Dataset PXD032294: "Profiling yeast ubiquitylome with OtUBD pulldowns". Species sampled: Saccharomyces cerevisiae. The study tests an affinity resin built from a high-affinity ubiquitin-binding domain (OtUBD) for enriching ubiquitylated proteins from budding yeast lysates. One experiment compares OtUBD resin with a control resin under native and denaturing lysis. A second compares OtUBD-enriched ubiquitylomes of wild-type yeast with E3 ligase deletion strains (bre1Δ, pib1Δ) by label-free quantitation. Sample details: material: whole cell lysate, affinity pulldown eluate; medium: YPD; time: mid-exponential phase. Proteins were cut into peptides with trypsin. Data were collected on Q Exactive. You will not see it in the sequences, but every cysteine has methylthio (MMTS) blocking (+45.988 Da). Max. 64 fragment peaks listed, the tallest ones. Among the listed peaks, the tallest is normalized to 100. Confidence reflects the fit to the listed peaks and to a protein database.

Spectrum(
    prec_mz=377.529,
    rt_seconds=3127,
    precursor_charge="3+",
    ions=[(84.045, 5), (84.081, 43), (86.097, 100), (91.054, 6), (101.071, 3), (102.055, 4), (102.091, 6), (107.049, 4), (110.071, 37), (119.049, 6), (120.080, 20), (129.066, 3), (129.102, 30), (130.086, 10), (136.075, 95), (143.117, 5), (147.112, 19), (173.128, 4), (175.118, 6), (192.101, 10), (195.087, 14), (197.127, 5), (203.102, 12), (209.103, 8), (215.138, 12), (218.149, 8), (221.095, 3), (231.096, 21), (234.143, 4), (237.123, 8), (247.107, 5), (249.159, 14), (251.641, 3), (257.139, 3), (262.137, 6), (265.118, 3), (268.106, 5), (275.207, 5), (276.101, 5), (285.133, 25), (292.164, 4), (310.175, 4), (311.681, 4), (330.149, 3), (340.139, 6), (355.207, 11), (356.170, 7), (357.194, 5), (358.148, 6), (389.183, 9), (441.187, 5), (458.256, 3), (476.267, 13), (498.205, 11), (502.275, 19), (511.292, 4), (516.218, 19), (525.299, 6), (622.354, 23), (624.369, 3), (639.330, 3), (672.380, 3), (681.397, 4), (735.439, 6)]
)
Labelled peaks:
m/z 84.081: imm K-NH3
m/z 86.097: imm L/I
m/z 110.071: imm H
m/z 120.080: imm F
m/z 129.102: y1-H2O
m/z 130.086: y1-NH3
m/z 136.075: imm Y
m/z 147.112: y1
m/z 195.087: b2
m/z 209.103: HA internal
m/z 218.149: y2
m/z 221.095: b4-H2O^2
m/z 237.123: YT-CO internal
m/z 247.107: YT-H2O internal
m/z 251.641: y4^2
m/z 257.139: FH-CO internal
m/z 265.118: YT internal
m/z 285.133: FH internal
m/z 340.139: b3-H2O
m/z 355.207: y3
m/z 356.170: FHA internal
m/z 358.148: b3
m/z 441.187: b4-H2O
m/z 498.205: b5-H2O
m/z 502.275: y4
m/z 516.218: b5
m/z 672.380: y6
Leading candidate: HGYTGIFHAK
Estimated confidence: 0.99
Mods: none | Theoretical neutral mass: 1129.5669 Da | Explained intensity: 68% | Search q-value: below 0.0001 | Organism: Saccharomyces cerevisiae | Residues the ladder does not order: H1-G2